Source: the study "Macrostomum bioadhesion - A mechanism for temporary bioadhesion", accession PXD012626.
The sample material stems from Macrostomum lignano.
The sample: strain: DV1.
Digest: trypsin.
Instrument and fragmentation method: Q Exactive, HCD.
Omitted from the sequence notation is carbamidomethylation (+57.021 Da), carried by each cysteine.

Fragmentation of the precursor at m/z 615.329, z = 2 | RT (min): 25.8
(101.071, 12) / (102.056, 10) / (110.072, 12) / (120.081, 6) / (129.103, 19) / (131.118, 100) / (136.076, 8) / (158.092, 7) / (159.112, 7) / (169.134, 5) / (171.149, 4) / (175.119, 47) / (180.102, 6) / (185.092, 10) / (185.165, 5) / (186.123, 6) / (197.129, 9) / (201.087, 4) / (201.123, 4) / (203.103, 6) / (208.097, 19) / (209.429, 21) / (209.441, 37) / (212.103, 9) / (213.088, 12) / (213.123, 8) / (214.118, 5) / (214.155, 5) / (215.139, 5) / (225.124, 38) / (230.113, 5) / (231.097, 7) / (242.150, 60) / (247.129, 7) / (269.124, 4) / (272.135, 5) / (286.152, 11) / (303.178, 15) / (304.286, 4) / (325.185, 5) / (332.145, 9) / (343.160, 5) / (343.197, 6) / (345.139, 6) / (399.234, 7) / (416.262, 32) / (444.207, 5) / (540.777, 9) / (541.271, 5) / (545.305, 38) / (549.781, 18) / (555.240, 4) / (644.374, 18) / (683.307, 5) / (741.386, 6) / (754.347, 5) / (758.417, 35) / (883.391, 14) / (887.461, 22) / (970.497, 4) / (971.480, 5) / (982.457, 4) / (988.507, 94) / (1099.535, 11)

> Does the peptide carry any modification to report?
No, none.

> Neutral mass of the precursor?
1228.643 Da, the result of (m/z minus 1.00728) times 2.

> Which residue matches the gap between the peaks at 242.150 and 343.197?
Measured gap 101.047 versus residue mass 101.048: a match to threonine (T).

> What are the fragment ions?
mz,ion
175.12,y1
303.18,y2
416.26,y3
545.31,y4
644.37,y5
758.42,y6
887.46,y7
988.51,y8
242.15,b2
343.20,b3
158.09,y1-NH3
286.15,y2-NH3
399.23,y3-NH3
741.39,y6-NH3
970.50,y8-H2O
971.48,y8-NH3
1099.54,y9-NH3
549.78,y9-H2O++
225.12,b2-NH3
325.19,b3-H2O
214.16,a2
186.12,int NV-CO
203.10,int TE-CO
212.10,int QT-H2O
213.09,int TE-H2O
214.12,int NV
230.11,int QT
231.10,int TE
343.16,int ENV
345.14,int TEN
444.21,int TENV
101.07,immonium Q
102.06,immonium E

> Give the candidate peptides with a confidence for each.
LQTENVELQR (confidence 0.99)

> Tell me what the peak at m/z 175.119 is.
The signal at m/z 175.119 is annotated y1: the last residue (R), charge 1+.

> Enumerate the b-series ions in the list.
b2 and b3.

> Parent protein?
Paramyosin (A0A1I8H9N2), residues 1357 to 1366; it is shared, with other genes numbering 3.